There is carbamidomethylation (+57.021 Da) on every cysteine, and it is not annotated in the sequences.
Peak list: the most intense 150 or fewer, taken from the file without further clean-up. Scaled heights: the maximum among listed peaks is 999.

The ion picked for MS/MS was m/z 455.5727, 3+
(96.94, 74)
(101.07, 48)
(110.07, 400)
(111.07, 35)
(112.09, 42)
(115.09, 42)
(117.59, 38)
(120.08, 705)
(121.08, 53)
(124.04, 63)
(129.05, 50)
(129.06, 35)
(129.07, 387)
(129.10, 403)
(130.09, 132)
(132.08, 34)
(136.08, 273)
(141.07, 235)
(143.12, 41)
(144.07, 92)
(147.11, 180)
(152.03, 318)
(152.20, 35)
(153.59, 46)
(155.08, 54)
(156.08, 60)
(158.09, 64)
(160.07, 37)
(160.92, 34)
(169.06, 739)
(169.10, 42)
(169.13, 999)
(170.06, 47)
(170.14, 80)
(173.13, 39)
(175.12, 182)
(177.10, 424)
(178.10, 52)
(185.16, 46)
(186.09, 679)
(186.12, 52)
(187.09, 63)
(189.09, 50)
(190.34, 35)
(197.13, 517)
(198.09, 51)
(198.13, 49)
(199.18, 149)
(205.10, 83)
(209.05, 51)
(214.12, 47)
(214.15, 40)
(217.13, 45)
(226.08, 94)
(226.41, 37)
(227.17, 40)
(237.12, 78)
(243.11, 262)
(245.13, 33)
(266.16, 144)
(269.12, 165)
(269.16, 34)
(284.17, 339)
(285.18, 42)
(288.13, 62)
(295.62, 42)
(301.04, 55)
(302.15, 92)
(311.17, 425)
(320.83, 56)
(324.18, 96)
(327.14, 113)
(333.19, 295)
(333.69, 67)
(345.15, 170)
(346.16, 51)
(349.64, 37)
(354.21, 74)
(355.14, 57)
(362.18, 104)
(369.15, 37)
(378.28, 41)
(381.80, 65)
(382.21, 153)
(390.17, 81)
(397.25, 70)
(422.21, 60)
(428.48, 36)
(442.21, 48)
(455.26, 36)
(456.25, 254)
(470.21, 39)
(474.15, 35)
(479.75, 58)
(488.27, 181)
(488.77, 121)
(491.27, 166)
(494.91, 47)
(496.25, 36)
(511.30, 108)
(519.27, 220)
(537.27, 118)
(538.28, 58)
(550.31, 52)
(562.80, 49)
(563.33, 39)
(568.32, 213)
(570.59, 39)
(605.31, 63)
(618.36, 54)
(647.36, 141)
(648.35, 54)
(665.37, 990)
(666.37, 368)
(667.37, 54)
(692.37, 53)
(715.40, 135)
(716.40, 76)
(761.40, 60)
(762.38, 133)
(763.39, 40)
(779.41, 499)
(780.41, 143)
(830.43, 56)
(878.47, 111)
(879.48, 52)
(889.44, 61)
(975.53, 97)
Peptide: GQGFPVNPGNLHK
Confidence: firm, 99%
Modifications: none | Formula: C61H93N19O17 | Mass error: -2.5 ppm | Explained intensity: 68% | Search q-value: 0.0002 | Organism: Nitrospira moscoviensis | Order not shown by the fragments: G1-Q2
Peak labels: 101.07 -> immonium Q | 110.07 -> immonium H | 111.07 -> immonium H 13C | 120.08 -> immonium F | 121.08 -> immonium F 13C | 129.10 -> y1-H2O+ | 130.09 -> y1-NH3+ | 147.11 -> y1+ | 155.08 -> int PG | 158.09 -> a2+ | 169.06 -> b2-NH3+ | 169.13 -> int PV-CO | 170.06 -> b2-NH3+ 13C | 170.14 -> int PV-CO 13C | 177.10 -> int GF-CO | 178.10 -> int GF-CO 13C | 186.09 -> b2+ | 186.12 -> int VN-CO | 187.09 -> b2+ 13C | 197.13 -> int PV | 198.13 -> int PV 13C | 205.10 -> int GF | 214.12 -> int VN | 217.13 -> int FP-CO | 226.08 -> b3-NH3+ | 243.11 -> b3+ | 245.13 -> int FP | 266.16 -> y2-H2O+ | 269.12 -> int NPG | 284.17 -> y2+ | 285.18 -> y2+ 13C | 302.15 -> int GFP | 311.17 -> int PVN | 333.19 -> y6++ | 333.69 -> y6++ 13C | 362.18 -> a4+ | 382.21 -> int PGNL | 390.17 -> b4+ | 397.25 -> y3+ | 422.21 -> int GNLH | 470.21 -> b5-NH3+ | 479.75 -> y9-NH3++ | 488.27 -> y9++ | 488.77 -> y9++ 13C | 511.30 -> y4+ | 519.27 -> int PGNLH | 568.32 -> y5+ | 648.35 -> y6-NH3+ | 665.37 -> y6+ | 666.37 -> y6+ 13C | 762.38 -> y7-NH3+ | 779.41 -> y7+ | 780.41 -> y7+ 13C | 878.47 -> y8+ | 879.48 -> y8+ 13C | 975.53 -> y9+

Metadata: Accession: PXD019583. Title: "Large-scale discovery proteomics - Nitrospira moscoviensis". Sample organism: Nitrospira moscoviensis. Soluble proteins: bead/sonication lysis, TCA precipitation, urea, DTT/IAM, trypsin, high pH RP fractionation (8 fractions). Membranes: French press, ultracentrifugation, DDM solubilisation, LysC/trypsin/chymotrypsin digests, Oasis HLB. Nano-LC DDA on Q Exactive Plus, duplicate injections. Conditions of this sample: run type: fraction series; strain: M-1; genome: NZ_CP011801.1; material: cells; medium: NOB mineral salts medium with nitrite; setting: membrane bioreactor, steady state; extract: soluble protein fraction, high pH reversed-phase fractionated; fraction: high pH fraction 5. The peptides come from proteins digested with trypsin.